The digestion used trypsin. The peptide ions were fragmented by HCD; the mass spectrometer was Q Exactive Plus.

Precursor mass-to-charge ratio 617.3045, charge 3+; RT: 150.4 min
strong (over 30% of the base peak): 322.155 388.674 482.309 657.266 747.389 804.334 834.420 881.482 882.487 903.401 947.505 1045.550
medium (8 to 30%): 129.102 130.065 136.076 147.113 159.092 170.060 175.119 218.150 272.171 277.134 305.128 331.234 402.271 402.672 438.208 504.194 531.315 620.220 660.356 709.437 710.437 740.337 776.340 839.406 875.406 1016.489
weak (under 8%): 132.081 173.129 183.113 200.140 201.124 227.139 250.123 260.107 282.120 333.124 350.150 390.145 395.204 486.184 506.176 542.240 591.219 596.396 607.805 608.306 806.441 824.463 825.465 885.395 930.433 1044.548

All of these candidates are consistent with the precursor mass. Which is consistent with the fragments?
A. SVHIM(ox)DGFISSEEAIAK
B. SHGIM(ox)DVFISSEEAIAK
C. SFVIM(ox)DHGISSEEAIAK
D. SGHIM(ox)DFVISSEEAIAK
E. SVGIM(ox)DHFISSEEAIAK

Answer: D (SGHIM(ox)DFVISSEEAIAK). Matched b and y ions: 11 for A, 15 for B, 11 for C, 17 for D and 11 for E.

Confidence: near certain
Explained peaks: 834.420 = y8 | 903.401 = b8 | 804.334 = b7 | 947.505 = y9 | 747.389 = y7 | 657.266 = b6 | 875.406 = a8 | 660.356 = y6 | 402.672 = b7(2+) | 402.271 = y4 | 531.315 = y5 | 147.113 = y1 | 218.150 = y2 | 839.406 = b8-CH4SO | 129.102 = y1-H2O | 776.340 = a7 | 331.234 = y3 | 740.337 = b7-CH4SO | 1016.489 = b9 | 282.120 = b3 | 201.124 = y2-NH3 | 200.140 = y2-H2O | 542.240 = b5 | 885.395 = b8-H2O | 395.204 = b4
Apparently also in the isolation window: WYGDNLPLPR, charge 2, m/z 615.82; its peaks: 175.119 = y1 | 272.171 = y2 | 350.150 = b2 | 482.309 = y4 | 709.437 = y6 | 824.463 = y7 | 881.482 = y8 | 1044.548 = y9